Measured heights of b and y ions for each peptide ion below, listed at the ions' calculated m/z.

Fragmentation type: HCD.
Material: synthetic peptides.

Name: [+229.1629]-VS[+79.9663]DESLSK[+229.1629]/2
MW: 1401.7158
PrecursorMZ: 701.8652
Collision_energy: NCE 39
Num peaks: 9
329.24 84 b1
376.28 93 y1
463.31 100 y2
496.24 5 b2
576.39 32 y3
611.26 13 b3
663.42 50 y4
792.47 61 y5
907.49 21 y6

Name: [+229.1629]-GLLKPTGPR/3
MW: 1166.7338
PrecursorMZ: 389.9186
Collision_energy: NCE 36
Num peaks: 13
175.12 30 y1
264.15 12 y5++
272.17 7 y2
287.19 18 b1
329.19 20 y3
400.28 45 b2
420.28 9 b6++
430.24 37 y4
448.79 2 b7++
513.36 13 b3
527.29 100 y5
641.45 5 b4
655.39 1 y6

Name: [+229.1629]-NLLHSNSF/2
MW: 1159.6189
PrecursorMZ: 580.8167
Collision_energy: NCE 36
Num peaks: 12
166.09 6 y1
253.12 6 y2
344.21 13 b1
354.22 24 b4++
397.74 14 b5++
454.76 7 b6++
457.30 47 b2
498.28 7 b7++
570.38 100 b3
591.25 2 y5
707.44 11 b4
794.47 4 b5

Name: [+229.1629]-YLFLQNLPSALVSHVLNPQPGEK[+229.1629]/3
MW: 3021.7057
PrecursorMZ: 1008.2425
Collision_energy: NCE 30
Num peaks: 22
376.28 3 y1
653.39 1 b3
659.39 8 y4
674.38 1 y10++
766.47 1 b4
884.50 12 y6
894.53 1 b5
907.01 3 b14++
951.54 1 y16++
956.55 5 b15++
998.55 5 y7
1008.08 40 y17++
1008.57 100 b6
1013.09 4 b16++
1070.11 7 b17++
1111.63 5 y8
1121.66 6 b7
1182.67 1 b19++
1210.70 2 y9
1434.79 2 y11
1588.93 1 b12
1675.96 1 b13

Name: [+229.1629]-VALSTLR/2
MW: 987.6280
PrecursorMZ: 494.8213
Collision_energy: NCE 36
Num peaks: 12
175.12 100 y1
288.20 11 y2
329.24 31 b1
389.25 3 y3
400.28 39 b2
476.28 9 y4
513.36 43 b3
589.37 11 y5
600.39 48 b4
660.40 48 y6
701.44 67 b5
814.52 19 b6

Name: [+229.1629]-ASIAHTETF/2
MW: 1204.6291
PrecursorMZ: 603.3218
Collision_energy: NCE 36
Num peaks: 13
166.09 5 y1
267.13 7 y2
301.21 3 b1
355.21 26 b5++
388.24 11 b2
405.74 19 b6++
470.26 9 b7++
501.32 28 b3
520.78 4 b8++
572.36 100 b4
634.28 1 y5
709.42 9 b5
810.47 1 b6